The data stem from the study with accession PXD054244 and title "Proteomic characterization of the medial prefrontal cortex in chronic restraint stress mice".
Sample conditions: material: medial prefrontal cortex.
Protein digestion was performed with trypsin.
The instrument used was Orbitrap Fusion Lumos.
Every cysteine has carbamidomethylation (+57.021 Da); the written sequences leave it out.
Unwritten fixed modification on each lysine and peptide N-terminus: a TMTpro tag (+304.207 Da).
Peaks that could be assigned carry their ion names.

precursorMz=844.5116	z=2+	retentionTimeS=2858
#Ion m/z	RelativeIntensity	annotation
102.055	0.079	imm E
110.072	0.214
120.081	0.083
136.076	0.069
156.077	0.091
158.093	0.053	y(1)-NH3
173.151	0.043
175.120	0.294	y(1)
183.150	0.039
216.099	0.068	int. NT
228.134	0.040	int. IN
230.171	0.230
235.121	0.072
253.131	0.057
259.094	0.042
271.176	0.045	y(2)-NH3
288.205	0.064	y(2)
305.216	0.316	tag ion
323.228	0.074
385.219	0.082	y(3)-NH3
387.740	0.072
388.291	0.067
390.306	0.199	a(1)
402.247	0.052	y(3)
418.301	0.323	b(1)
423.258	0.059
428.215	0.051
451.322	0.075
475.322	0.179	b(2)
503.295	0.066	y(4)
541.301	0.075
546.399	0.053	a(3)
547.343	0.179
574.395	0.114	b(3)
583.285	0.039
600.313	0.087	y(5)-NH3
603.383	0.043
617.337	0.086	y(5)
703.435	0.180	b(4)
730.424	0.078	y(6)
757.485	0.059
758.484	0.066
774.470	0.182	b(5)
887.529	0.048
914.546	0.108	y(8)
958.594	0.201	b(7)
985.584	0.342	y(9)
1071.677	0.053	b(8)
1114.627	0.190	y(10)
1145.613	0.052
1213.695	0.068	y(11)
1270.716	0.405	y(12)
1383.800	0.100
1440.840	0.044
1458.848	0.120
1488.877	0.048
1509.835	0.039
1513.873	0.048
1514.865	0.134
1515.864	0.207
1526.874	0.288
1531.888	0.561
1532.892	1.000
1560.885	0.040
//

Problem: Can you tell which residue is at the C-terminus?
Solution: Arginine, symbol R.

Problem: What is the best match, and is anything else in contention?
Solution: LGVEAALINTNLR [99%]

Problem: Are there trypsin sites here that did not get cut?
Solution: Missed sites: 0.

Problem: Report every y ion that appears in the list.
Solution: y1, y2, y3, y4, y5, y6, y8, y9, y10, y11 and y12.

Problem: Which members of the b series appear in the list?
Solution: b1, b2, b3, b4, b5, b7 and b8.